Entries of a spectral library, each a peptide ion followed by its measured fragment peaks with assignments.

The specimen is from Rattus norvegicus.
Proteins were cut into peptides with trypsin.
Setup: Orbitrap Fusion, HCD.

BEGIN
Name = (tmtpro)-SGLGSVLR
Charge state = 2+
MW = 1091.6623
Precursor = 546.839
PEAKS
pk 120.081 64
pk 136.076 64
pk 156.077 92
pk 156.113 112
pk 157.108 39 y1-H2O
pk 158.092 148 y1-NH3
pk 175.119 700 y1
pk 218.973 25
pk 226.119 52
pk 228.171 24
pk 230.170 119
pk 235.119 49
pk 236.984 25
pk 240.134 24
pk 253.130 47
pk 271.176 131 y2-NH3
pk 272.172 164
pk 288.203 56 y2
pk 297.156 30
pk 304.211 31
pk 305.214 96 tag ion
pk 323.225 60
pk 344.701 28
pk 348.257 27
pk 370.245 25 y3-NH3
pk 376.251 25
pk 387.271 32 y3
pk 387.284 27
pk 392.246 84 b1
pk 419.257 69
pk 434.257 32
pk 442.273 85
pk 449.268 93 b2
pk 450.316 56
pk 514.298 29 y5-NH3
pk 531.325 43 y5
pk 534.357 40 a3
pk 562.351 114 b3
pk 578.347 54
pk 582.321 25
pk 619.374 127 b4
pk 634.341 45
pk 644.409 26 y6
pk 678.410 56 a5
pk 684.403 25 y7-NH3
pk 688.395 174 b5-H2O
pk 701.431 67 y7
pk 706.405 349 b5
pk 762.433 27
pk 777.478 98 a6
pk 787.463 79 b6-H2O
pk 805.473 110 b6
pk 845.483 38
pk 863.507 82
pk 914.512 38
pk 916.530 33
pk 917.515 87
pk 918.521 210
pk 931.534 173
pk 934.543 474
pk 935.546 515
pk 936.544 999
pk 962.537 29
pk 964.539 58
END
Estimated probability: 99%

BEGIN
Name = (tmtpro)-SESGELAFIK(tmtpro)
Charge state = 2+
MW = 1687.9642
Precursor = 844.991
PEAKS
pk 120.081 118 immonium F
pk 136.076 55
pk 173.150 55
pk 175.119 114
pk 179.170 42
pk 212.678 368
pk 230.170 450
pk 232.177 141
pk 233.180 179
pk 243.134 50 internal EL
pk 248.194 41
pk 305.214 340 tag ion
pk 323.225 83
pk 327.166 42
pk 348.256 48
pk 352.161 68
pk 362.236 47
pk 388.288 102
pk 392.246 241 b1
pk 404.283 52
pk 406.262 142
pk 418.299 39
pk 420.240 41
pk 434.257 55
pk 450.317 44
pk 451.320 999 y1
pk 477.299 109
pk 493.294 48 a2
pk 521.289 246 b2
pk 522.755 41
pk 523.257 46
pk 550.389 141
pk 564.404 346 y2
pk 578.347 109
pk 580.327 39 a3
pk 608.322 128 b3
pk 631.373 48
pk 649.385 153
pk 649.456 44
pk 661.383 41
pk 665.343 75 b4
pk 711.473 282 y3
pk 762.469 57
pk 763.470 60
pk 766.391 107 a5
pk 782.509 159 y4
pk 794.385 520 b5
pk 847.429 45
pk 879.470 94 a6
pk 891.510 109
pk 895.591 71 y5
pk 907.469 398 b6
pk 978.506 655 b7
pk 1023.553 42
pk 1097.579 60 a8
pk 1125.573 255 b8
pk 1141.646 39
pk 1142.640 42
pk 1143.644 48
pk 1238.654 76 b9
pk 1527.831 55
pk 1528.831 75
pk 1532.845 53
pk 1533.854 94
END
Estimated probability: 99%

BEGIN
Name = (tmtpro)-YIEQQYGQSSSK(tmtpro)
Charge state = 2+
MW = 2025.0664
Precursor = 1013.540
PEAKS
pk 121.543 89
pk 124.992 88
pk 176.856 93
pk 230.170 141
pk 233.180 140
pk 251.569 88
pk 281.521 113
pk 293.247 91
pk 305.214 364 tag ion
pk 385.237 134
pk 388.287 102
pk 440.282 510 a1
pk 451.319 490 y1
pk 468.278 999 b1
pk 493.403 83
pk 505.616 100
pk 538.351 176 y2
pk 541.688 88
pk 553.367 107 a2
pk 581.362 364 b2
pk 590.365 129
pk 625.383 141 y3
pk 633.731 119
pk 649.419 107
pk 710.404 202 b3
pk 712.415 200 y4
pk 720.862 322
pk 756.682 101
pk 838.460 137 b4
pk 839.467 166
pk 839.823 105
pk 855.489 108
pk 856.492 134
pk 897.493 278 y6
pk 958.372 105
pk 966.518 120 b5
pk 1050.584 124
pk 1553.979 128
END
Estimated probability: 99%

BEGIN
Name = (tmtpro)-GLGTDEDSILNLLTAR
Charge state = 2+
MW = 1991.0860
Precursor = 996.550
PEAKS
pk 120.081 107
pk 136.076 72
pk 158.092 84 y1-NH3
pk 169.097 48
pk 175.119 279 y1
pk 185.092 44
pk 200.139 44
pk 201.123 78
pk 213.087 47
pk 228.134 95
pk 230.170 298
pk 246.156 55 y2
pk 247.111 199
pk 305.214 243 tag ion
pk 323.225 114
pk 330.177 55 y3-NH3
pk 334.241 51 a1
pk 341.218 47 internal ILN
pk 347.204 61 y3
pk 362.235 393 b1
pk 388.287 109
pk 390.304 47
pk 404.283 55
pk 418.298 65
pk 434.257 67
pk 447.325 109 a2
pk 451.320 144
pk 460.287 120 y4
pk 475.320 188 b2
pk 532.341 70 b3
pk 563.300 62
pk 573.372 69 y5
pk 633.389 55 b4
pk 664.347 108
pk 677.430 54
pk 687.415 55 y6
pk 688.418 61
pk 723.079 62
pk 748.415 179 b5
pk 777.432 114
pk 800.499 77 y7
pk 914.586 48
pk 957.591 48
pk 992.484 129 b7
pk 1000.615 720 y9
pk 1001.618 999
pk 1005.542 87
pk 1061.506 100 b8-H2O
pk 1079.517 86 b8
pk 1080.518 94 b8 isotope
pk 1115.640 58 y10
pk 1116.644 106
pk 1193.605 44
pk 1227.673 67
pk 1244.681 166 y11
pk 1245.687 308
pk 1360.709 47
pk 1518.783 104
pk 1763.928 78
pk 1791.946 48
pk 1816.954 67
pk 1817.952 171
pk 1834.969 421
pk 1835.973 745
END
Estimated probability: 99%

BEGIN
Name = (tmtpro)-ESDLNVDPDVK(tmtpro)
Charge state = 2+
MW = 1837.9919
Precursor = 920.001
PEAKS
pk 173.150 38
pk 175.119 64
pk 179.170 40
pk 185.092 29 internal DP-CO
pk 213.087 60 internal DP
pk 230.170 273
pk 232.177 67
pk 233.180 157
pk 248.194 35
pk 276.216 30
pk 277.219 33
pk 305.214 285 tag ion
pk 323.225 42
pk 388.288 89
pk 402.108 31
pk 406.262 75 a1
pk 413.214 49
pk 428.225 89
pk 430.241 87
pk 434.257 386 b1
pk 440.283 151
pk 451.320 641 y1
pk 458.261 43
pk 468.277 215
pk 493.294 30 a2
pk 521.288 77 b2
pk 530.296 32
pk 533.305 50
pk 550.388 644 y2
pk 552.267 44
pk 565.363 44
pk 581.361 41
pk 583.305 463
pk 601.332 31
pk 602.331 44
pk 606.346 33
pk 607.349 35
pk 608.350 37
pk 618.304 31 b3-H2O
pk 636.316 669 b3
pk 641.336 552
pk 665.414 49 y3
pk 689.339 29
pk 705.335 64
pk 721.403 49 a4
pk 737.411 32
pk 744.456 49 y4-H2O
pk 749.400 174 b4
pk 756.363 77
pk 762.468 999 y4
pk 763.362 41
pk 835.447 61 a5
pk 863.443 386 b5
pk 877.495 63 y5
pk 934.516 39 a6
pk 962.512 112 b6
pk 1059.526 29 b7-H2O
pk 1060.511 42 b7-NH3
pk 1077.538 463 b7
pk 1095.542 30
pk 1174.585 71 b8
pk 1192.594 582
pk 1289.616 80 b9
pk 1683.876 35
END
Estimated probability: 99%

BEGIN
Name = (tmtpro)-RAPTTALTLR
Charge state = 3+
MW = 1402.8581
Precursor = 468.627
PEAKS
pk 120.081 103
pk 156.113 123
pk 157.108 62 y1-H2O
pk 158.092 275 y1-NH3
pk 159.092 46
pk 171.113 71 internal PT-CO
pk 175.119 999 y1
pk 187.144 132 internal LT-CO
pk 199.108 49 internal PT
pk 212.747 186
pk 215.126 61
pk 215.139 94 internal LT
pk 230.170 99
pk 231.161 227 b1++
pk 252.682 57
pk 271.176 128 y2-NH3
pk 272.171 197
pk 286.163 66
pk 288.163 96
pk 288.203 86 y2
pk 303.190 60
pk 305.190 104
pk 305.214 134 tag ion
pk 312.881 65
pk 322.240 71
pk 323.224 113
pk 330.892 110
pk 371.192 46 internal APTT
pk 372.224 89 y3-NH3
pk 389.250 142 y3
pk 416.253 49 b5++
pk 437.775 64
pk 444.289 264
pk 451.320 66
pk 451.772 161 b6++
pk 453.951 47
pk 487.331 61
pk 494.317 67
pk 502.334 148 y4
pk 508.314 112 b7++
pk 513.315 56
pk 515.326 364 b2-NH3
pk 536.824 52
pk 549.833 50 b8-H2O++
pk 550.334 68 b8-H2O++ isotope
pk 559.340 49
pk 573.372 214 y5
pk 601.861 47
pk 602.360 75
pk 615.362 94
pk 615.861 98
pk 623.373 147
pk 623.874 207
pk 624.374 350
pk 674.419 202 y6
pk 746.412 65
pk 775.465 96 y7
pk 828.495 75
pk 831.500 47 b5
pk 872.520 341 y8
pk 899.532 47
pk 942.535 72
pk 943.558 216 y9
pk 1045.633 67
END
Estimated probability: 99%